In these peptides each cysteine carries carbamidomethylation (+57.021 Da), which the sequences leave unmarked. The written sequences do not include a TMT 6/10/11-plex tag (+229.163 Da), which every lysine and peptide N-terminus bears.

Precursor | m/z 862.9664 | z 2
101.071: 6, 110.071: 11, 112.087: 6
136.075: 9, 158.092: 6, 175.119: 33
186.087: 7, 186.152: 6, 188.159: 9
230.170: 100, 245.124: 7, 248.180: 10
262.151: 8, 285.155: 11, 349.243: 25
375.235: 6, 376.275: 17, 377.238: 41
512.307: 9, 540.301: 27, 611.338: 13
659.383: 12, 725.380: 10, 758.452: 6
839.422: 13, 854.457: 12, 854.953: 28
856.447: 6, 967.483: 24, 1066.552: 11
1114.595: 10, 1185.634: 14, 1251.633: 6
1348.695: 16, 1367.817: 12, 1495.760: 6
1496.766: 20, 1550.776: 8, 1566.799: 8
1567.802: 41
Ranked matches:
  FYANNQVGQVISR - secure
Formula: C74[13C]4H122N21[15N]O22 | Share of listed intensity explained: 71% | Bonds covered: 11 of 12 | Protein's organism: Staphylococcus aureus | Stretches of unproven order: G8-Q9
Identified fragments:
- y1, 175.119
- y2, 262.151
- y3, 375.235
- y6, 659.383
- y7, 758.452
- y10, 1114.595
- y11, 1185.634
- y12, 1348.695
- b1, 377.238
- b2, 540.301
- b3, 611.338
- b4, 725.380
- b5, 839.422
- b6, 967.483
- b7, 1066.552
- b9, 1251.633
- y1-NH3, 158.092
- y2-NH3, 245.124
- a1, 349.243
- a2, 512.307
- parent-NH3++, 854.457
- int AN, 186.087
- int QVG, 285.155
- imm Q, 101.071
- imm R-NH3, 112.087
- imm Y, 136.075
- intact tag, 230.170

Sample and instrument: The material is from Staphylococcus aureus. Experimental condition: tmt mix: ticagrelor doses and temperatures (2D thermal proteome profiling). Proteolytic enzyme: trypsin. Acquisition was done on Q Exactive.